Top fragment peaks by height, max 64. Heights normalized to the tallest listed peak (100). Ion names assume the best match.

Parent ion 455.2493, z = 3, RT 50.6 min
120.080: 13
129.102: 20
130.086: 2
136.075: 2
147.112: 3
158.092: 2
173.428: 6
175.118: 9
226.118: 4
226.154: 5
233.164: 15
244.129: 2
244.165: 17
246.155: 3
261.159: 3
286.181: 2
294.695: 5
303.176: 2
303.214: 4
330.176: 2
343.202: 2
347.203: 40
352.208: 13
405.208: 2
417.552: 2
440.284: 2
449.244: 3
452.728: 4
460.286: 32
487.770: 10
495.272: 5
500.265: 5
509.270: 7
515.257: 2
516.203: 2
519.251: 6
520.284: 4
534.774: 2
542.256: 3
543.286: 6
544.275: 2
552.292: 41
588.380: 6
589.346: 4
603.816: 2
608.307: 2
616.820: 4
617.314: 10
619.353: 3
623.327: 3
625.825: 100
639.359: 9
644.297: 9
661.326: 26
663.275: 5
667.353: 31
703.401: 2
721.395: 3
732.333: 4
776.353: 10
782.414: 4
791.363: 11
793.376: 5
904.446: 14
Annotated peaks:
immonium F: 120.080
y(1)-NH3: 158.092
y(1): 175.118
a(2): 233.164
int DK: 244.129
y(2): 246.155
b(2): 261.159
y(5)-NH3^2: 286.181
y(5)^2: 294.695
y(3)-NH3: 330.176
y(6)-H2O^2: 343.202
y(3): 347.203
y(6)^2: 352.208
y(10)^3: 417.552
prec-H2O^3: 449.244
b(7)^2: 452.728
y(4): 460.286
y(8)^2: 487.770
b(8)-H2O^2: 500.265
b(8)^2: 509.270
int RDDK: 515.257
int ERDD: 516.203
y(9)-H2O^2: 543.286
y(9)^2: 552.292
y(5): 588.380
y(10)-H2O^2: 616.820
y(10)-NH3^2: 617.314
y(10)^2: 625.825
b(5)-NH3: 644.297
b(5): 661.326
y(6): 703.401
b(6): 776.353
b(7): 904.446
Sequences that fit:
* LFERDDKITAR [high]
Cleavages seen: 9 of 10; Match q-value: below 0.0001; Taxon: [Clostridium] asparagiforme; Precursor neutral mass: 1362.726 Da

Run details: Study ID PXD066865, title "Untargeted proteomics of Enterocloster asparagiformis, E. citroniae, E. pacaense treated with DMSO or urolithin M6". For digestion, trypsin was used. Instrument used: Orbitrap Fusion.